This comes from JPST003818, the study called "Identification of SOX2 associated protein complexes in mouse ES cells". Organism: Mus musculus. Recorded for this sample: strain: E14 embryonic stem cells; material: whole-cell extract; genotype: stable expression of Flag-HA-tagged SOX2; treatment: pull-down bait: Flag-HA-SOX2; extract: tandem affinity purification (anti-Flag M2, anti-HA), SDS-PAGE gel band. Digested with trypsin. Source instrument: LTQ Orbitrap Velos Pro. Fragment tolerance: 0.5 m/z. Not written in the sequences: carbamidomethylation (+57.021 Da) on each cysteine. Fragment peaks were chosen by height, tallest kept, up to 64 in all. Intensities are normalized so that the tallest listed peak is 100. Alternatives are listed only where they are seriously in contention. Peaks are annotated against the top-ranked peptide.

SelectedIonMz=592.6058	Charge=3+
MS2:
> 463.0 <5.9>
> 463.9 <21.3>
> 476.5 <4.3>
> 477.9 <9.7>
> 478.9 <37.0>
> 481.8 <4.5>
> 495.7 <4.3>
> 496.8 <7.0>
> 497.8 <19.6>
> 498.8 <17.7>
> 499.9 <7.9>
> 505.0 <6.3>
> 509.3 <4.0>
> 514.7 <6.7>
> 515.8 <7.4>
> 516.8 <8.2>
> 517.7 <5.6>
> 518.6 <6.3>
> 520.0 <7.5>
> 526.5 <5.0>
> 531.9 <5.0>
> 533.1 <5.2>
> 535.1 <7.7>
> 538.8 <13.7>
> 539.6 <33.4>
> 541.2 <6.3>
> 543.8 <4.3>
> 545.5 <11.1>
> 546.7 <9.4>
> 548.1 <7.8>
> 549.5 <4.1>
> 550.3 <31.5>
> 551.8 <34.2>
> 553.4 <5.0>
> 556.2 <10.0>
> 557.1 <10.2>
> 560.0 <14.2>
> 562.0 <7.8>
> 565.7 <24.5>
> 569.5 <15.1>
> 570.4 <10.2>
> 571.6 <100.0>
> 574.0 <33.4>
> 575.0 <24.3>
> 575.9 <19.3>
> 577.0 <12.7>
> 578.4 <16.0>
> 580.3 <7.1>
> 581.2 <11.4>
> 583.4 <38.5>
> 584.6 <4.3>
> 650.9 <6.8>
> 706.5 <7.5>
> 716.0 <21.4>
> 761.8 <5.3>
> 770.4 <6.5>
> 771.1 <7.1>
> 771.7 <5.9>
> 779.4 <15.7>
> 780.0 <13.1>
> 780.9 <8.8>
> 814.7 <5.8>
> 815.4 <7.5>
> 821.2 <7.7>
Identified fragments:
- 545.5: y9++
- 550.3: b9++
- 779.4: y13++
Candidate peptides:
- M(+15.99)AQENPKM(+15.99)HNSEISK | 0.90
Precursor mass error: -1.3 ppm
Cleavages seen: 3 of 14
Residues the ladder does not order: M1-A2, Q3-P6, K7-H9, N10-K15